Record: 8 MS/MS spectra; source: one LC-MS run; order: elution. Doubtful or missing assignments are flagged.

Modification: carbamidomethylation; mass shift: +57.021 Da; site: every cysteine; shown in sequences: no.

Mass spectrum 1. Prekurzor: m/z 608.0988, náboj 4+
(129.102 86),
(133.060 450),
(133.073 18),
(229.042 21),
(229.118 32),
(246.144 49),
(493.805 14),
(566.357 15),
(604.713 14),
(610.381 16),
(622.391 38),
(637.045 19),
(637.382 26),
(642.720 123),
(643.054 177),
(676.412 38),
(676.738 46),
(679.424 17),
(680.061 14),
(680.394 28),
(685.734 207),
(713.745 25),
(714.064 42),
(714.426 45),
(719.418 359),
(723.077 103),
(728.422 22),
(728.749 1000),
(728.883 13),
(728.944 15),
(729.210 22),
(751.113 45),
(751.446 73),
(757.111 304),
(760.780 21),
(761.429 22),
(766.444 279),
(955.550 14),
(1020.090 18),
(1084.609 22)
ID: KTRIIPRHLQLAIRNDEELN (highly likely)
Molecular formula: C105H181N35O31
Precursor error: -0.1 ppm
Peak labels:
  133.060 y1
  229.118 y2-NH3
  246.144 y2
  622.391 b10++
  642.720 b16+++
  643.054 b16+++ M+1
  685.734 b17+++
  728.749 b18+++
  766.444 b19+++

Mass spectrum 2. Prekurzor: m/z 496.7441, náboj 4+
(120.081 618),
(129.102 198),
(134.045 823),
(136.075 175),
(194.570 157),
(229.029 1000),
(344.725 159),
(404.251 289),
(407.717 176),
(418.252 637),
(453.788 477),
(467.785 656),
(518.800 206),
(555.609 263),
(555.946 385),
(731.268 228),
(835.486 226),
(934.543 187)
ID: KKRGFAFVTFDDHDSVD (highly likely)
Molecular formula: C89H130N24O28
Precursor error: -0.7 ppm
Peak labels:
  120.081 imm. F
  129.102 b2++
  134.045 y1
  418.252 b7++
  467.785 b8++
  555.609 b14+++
  555.946 b14+++ M+1
  835.486 b7

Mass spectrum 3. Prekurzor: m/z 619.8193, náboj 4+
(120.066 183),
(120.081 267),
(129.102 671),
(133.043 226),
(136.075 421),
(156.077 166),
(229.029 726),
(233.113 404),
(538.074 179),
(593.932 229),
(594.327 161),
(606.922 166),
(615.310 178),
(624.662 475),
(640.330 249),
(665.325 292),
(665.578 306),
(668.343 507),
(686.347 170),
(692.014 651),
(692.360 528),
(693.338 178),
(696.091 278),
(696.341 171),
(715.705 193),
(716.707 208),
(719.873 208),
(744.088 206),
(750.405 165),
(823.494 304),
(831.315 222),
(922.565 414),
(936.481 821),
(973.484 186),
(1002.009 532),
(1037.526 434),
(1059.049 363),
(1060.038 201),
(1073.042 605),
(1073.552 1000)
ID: KTVCGVVSRRAAQLCGAGMAAVVD (about even)
Peak labels:
  133.043 imm. C(cam)
  233.113 y2
  615.310 precursor-H2O++++
  624.662 b18+++
  668.343 b19+++
  692.014 b20+++
  715.705 b21+++
  936.481 b18++
  1002.009 b19++
  1037.526 b20++
  1073.042 b21++
  1073.552 b21++ M+1

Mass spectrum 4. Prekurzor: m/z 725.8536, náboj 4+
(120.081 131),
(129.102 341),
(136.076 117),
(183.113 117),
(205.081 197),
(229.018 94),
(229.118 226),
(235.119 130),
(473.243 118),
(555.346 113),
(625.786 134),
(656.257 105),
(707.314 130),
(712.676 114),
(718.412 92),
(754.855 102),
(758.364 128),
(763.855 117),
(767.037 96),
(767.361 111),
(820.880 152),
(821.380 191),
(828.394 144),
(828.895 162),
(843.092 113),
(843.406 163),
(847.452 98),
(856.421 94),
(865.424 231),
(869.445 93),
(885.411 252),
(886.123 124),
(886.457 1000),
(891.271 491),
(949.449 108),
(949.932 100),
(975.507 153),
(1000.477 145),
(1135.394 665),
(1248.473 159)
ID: KLATDKNDPHLCDFIETHYLNEQV (highly likely)
Molecular formula: C127H194N34O42S
Precursor error: +1.5 ppm
Peak labels:
  120.081 imm. F
  136.076 imm. Y
  229.118 y2-NH3
  712.676 b18+++
  754.855 b13++
  767.037 b19+++
  828.394 b14++
  828.895 b14++ M+1
  869.445 b8-NH3
  885.411 y7-NH3
  886.457 b8
  949.449 b16++

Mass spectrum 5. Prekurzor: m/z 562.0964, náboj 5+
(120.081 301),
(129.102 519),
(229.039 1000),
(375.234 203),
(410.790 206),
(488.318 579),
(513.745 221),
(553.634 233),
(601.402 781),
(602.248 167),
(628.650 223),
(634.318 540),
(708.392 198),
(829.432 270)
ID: KQAEFGRREIEIAEQDM(+15.99)SALISLR (about even)
Peak labels:
  375.234 y3
  488.318 y4
  601.402 y5
  634.318 b16+++
  829.432 b14++

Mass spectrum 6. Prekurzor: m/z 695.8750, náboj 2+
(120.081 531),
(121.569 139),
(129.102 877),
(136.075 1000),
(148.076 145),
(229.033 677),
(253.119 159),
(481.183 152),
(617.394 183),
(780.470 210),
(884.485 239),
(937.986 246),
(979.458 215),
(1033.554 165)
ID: KLVYLYLMNYA (highly likely)
Molecular formula: C68H103N13O16S
Precursor error: -0.9 ppm
Peak labels:
  136.075 imm. Y
  253.119 y2
  481.183 y4-NH3
  617.394 b5
  780.470 b6

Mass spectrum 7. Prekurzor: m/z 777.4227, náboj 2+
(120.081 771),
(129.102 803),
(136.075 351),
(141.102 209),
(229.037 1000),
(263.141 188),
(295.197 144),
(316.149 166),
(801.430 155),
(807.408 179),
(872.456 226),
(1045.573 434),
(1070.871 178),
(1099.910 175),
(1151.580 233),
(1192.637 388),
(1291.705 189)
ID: KLYSPSQIGAFVLM (about even)
Peak labels:
  120.081 imm. F
  136.075 imm. Y
  263.141 y2
  1045.573 b10
  1192.637 b11
  1291.705 b12

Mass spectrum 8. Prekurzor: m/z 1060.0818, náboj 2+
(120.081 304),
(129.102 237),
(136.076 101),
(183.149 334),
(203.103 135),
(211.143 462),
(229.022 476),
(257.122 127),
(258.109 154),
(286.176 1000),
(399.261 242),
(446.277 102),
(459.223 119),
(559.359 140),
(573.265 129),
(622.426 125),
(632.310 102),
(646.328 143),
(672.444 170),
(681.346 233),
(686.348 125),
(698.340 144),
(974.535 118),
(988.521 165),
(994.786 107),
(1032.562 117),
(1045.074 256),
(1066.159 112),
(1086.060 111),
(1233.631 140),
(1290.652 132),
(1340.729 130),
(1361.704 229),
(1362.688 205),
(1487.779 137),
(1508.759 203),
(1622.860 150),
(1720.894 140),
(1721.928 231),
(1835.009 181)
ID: KFVALICEASGGGAFLVLPLG (almost certain)
Molecular formula: C99H159N23O26S
Precursor error: -2.7 ppm
Peak labels:
  120.081 imm. F
  286.176 y3
  399.261 y4
  446.277 b4
  559.359 b5
  672.444 b6
  681.346 b14++
  1032.562 b9
  1233.631 b12
  1290.652 b13
  1361.704 b14
  1508.759 b15
  1720.894 b17

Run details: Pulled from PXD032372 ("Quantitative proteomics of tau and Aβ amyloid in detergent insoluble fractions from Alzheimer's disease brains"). Sample source (organism): Homo sapiens. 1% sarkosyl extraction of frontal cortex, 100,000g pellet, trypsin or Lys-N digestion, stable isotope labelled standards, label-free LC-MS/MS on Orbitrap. Conditions of this sample: material: frontal cortex; clinical group: Alzheimer's disease. Protein digestion was performed with Lys-N. Instrument and fragmentation method: Orbitrap Eclipse, HCD.